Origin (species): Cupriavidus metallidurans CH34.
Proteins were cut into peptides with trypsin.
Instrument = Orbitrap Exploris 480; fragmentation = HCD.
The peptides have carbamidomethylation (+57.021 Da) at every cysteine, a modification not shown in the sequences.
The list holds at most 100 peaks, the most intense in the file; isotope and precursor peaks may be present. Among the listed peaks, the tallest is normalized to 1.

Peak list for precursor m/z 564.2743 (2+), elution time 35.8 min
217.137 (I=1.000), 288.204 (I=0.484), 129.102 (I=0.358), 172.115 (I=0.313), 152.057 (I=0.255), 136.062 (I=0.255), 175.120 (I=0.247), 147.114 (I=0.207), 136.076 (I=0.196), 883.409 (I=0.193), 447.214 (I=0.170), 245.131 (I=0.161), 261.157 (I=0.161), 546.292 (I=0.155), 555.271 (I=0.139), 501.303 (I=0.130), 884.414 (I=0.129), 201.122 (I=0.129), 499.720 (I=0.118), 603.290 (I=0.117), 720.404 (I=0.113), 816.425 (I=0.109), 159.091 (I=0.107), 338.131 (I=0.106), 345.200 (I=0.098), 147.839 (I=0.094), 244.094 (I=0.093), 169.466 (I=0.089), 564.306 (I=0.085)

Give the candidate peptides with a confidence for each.
* MISSYVGENK (0.99)

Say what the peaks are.
147.11,y1
261.16,y2
447.21,y4
546.29,y5
883.41,y8
245.13,b2
129.10,y1-H2O
217.14,a2
555.27,precursor-H2O++
201.12,internal-IS
244.09,internal-EN
136.08,immonium Y
884.41,y8 13C

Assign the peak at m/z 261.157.
You are looking at y2 at m/z 261.157, which corresponds to the last 2 residues (NK), charge 1+.

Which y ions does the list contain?
y1, y2, y4, y5 and y8.

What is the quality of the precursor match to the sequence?
Theoretical m/z 564.2737; mass error +1.1 ppm.